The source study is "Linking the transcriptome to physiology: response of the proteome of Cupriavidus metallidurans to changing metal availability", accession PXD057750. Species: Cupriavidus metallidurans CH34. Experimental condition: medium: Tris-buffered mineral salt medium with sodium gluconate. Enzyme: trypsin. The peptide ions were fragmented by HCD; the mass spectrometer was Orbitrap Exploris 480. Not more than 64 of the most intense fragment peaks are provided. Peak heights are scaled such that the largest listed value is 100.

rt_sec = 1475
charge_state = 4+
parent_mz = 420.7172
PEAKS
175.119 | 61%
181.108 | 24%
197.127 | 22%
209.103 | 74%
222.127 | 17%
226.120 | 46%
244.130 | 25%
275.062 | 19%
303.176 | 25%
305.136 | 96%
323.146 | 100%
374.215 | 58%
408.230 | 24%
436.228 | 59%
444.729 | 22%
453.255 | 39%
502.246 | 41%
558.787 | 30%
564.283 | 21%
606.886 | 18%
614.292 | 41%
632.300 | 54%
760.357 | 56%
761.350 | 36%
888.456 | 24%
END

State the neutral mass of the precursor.
1678.840 Da, which is the difference m/z − 1.00728 multiplied by 4.

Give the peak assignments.
y1 +R at 175.119, y2 +Q at 303.176, y3 +A at 374.215, y5 +EE at 632.300, y6 +Q at 760.357, y7 +K at 888.456, y7++ at 444.729, y8++ +D at 502.246, y9++ +L at 558.787, b2 +HA at 209.103, b3 +N at 323.146, b4 +L at 436.228, b5 +Q at 564.283, y5-H2O at 614.292, b3-H2O at 305.136, a2 at 181.108, internal DK at 244.130

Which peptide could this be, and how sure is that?
HANLQLDKQEEAQR, 99%

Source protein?
Cobalamin synthesis protein, P47K (Putative GTPase) (yjiA, Q1LS63), residues 136 to 149.

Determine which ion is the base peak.
At m/z 323.146 the ion is b3, which denotes the first 3 residues (HAN), charge 1+.

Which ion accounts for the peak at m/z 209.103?
The signal at m/z 209.103 corresponds to b2, namely the first 2 residues (HA), charge 1+.

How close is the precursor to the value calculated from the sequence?
theoretical_mz=420.7170; error=+0.6 ppm.